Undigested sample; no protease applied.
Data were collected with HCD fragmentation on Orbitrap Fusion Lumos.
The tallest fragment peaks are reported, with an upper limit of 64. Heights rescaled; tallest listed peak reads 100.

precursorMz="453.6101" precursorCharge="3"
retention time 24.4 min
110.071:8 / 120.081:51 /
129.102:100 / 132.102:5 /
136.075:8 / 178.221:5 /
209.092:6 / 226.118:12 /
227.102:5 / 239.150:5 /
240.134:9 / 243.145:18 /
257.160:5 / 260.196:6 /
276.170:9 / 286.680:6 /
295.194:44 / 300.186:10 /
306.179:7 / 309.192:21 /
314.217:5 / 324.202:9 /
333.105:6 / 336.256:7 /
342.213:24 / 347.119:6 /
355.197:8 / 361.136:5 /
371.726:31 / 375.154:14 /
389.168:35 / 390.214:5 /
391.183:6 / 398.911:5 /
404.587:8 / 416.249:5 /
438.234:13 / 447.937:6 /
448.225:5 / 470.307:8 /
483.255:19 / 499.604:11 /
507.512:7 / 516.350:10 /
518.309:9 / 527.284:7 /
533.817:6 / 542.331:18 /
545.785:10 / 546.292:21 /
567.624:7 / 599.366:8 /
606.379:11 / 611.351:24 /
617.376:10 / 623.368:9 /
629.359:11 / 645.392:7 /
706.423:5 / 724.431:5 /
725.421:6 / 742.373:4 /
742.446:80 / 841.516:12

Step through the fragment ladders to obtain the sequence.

The precursor sits at m/z 453.6101 with charge 3+, so the neutral mass is 1357.808 Da.

y ladder, starting at 19.018 for water plus a proton, read from the C-terminus:
y1 132.102: +113.084 = L/I
y2 260.196: +128.094 = K
y4 516.350: +256.154 = a gap that fits K + Q (order open)
y5 645.392: +129.042 = E
y6 742.446: +97.054 = P
y7 841.516: +99.070 = V
Final y -> MH+: 517.30 = a stretch that the mass alone does not identify

b ladder, read from the N-terminal end, beginning with a proton (1.007):
b2 276.170: +275.163 = a gap that fits F + K (order open)
b3 390.214: +114.044 = N
b4 518.309: +128.095 = K
b5 617.376: +99.067 = V

That gives [gap 275.163]NKVPE[gap 256.154]KL; these steps do not settle the rest. Leu and Ile weigh the same, so both are written L.

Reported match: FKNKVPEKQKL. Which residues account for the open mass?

275.163: FK, 275.163 by calculation
256.154: KQ, 256.154 by calculation
Calculated mass 1357.808 Da; observed 1357.808 Da.

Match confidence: secure, 99%
Interpreted peaks: 120.08 is F immonium, 132.10 is y1, 260.20 is y2, 276.17 is b2, 300.19 is b5-H2O^2, 309.19 is b5^2, 342.21 is int(NKV), 355.20 is int(PEK), 371.73 is y6^2, 390.21 is b3, 404.59 is y10^3, 447.94 is p-NH3^3, 470.31 is int(KNKV), 483.26 is int(PEKQ), 516.35 is y4, 518.31 is b4, 533.82 is y9-NH3^2, 542.33 is y9^2, 599.37 is b5-H2O, 606.38 is y10^2, 611.35 is int(PEKQK), 617.38 is b5, 645.39 is y5, 724.43 is y6-H2O, 725.42 is y6-NH3, 742.45 is y6, 841.52 is y7